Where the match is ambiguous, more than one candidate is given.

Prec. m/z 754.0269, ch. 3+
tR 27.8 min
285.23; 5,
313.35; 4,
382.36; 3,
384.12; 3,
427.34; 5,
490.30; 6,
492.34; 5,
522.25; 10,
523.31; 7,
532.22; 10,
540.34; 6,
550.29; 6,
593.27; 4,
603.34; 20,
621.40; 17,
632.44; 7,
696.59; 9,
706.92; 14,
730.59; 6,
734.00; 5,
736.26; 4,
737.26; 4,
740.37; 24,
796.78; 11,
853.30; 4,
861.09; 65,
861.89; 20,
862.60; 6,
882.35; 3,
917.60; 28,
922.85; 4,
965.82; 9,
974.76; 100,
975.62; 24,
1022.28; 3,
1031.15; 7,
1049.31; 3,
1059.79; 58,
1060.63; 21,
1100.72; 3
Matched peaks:
621.40,y(5)
1049.31,y(9)
632.44,y(11)^2 +VD
696.59,y(12)^2 +Q
796.78,y(14)^2 +LS
861.09,y(15)^2 +E
917.60,y(16)^2 +I
974.76,y(17)^2 +N
1031.15,y(18)^2 +I
1059.79,y(19)^2 +G
706.92,y(19)^3
313.35,b(4)
427.34,b(5) +N
540.34,b(6) +I
603.34,y(5)-18
522.25,b(6)-18
285.23,a(4)
965.82,y(17)-18^2 or y(17)-17^2
Rank 1: AAGINIELSQVDHAGYNDMNK (0.99)
Molecular formula: C95H150N28O34S; Calculated monoisotopic mass: 2259.0590 Da; Matched intensity: 68%; Bonds covered: 10 of 20; Precursor neutral mass: 2259.059 Da

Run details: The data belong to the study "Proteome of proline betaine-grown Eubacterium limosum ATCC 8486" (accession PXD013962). The sample was sourced from Eubacterium limosum. The sample: strain: ATCC 8486; material: cells; medium: defined medium with 50 mM proline betaine; treatment: growth substrate proline betaine. Digestion of the proteins employed trypsin. These spectra were measured on Orbitrap Fusion. Expect fragment mass errors of up to 0.5 m/z.